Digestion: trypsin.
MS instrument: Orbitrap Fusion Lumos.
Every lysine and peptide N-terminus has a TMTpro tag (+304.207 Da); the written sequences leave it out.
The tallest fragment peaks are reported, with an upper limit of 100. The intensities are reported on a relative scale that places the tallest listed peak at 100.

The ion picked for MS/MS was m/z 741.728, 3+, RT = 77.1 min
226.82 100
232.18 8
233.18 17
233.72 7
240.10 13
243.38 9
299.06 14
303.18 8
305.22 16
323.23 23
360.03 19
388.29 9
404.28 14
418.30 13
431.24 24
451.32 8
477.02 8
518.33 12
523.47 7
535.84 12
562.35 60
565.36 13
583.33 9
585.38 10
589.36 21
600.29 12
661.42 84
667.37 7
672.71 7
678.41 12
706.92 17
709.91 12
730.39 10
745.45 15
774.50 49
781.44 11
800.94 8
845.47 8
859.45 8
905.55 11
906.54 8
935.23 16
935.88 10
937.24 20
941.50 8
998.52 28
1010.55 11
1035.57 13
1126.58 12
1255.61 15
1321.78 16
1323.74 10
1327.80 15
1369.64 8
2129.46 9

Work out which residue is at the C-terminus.
R (arginine).

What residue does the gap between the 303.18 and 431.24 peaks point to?
A gap of 128.06 fits glutamine (Q), residue mass 128.06.

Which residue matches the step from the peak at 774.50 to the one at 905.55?
Gap 131.05: methionine (M), residue mass 131.04.

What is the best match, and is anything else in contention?
VSAVLMQQGQM(ox)IWQQR (90%) or VSAVLM(ox)QQGQMIWQQR (10%)
The doubt is over which residue is modified.

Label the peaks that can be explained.
b4 = 661.42 | b3 = 562.35 | b5 = 774.50 | y8-CH4SO = 998.52 | y3 = 431.24 | intact tag = 305.22 | b1 = 404.28 | y4-NH3 = 600.29 | b6 = 905.55 | y5 = 730.39 | y2 = 303.18 | y7-CH4SO = 941.50

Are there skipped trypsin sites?
No site was missed.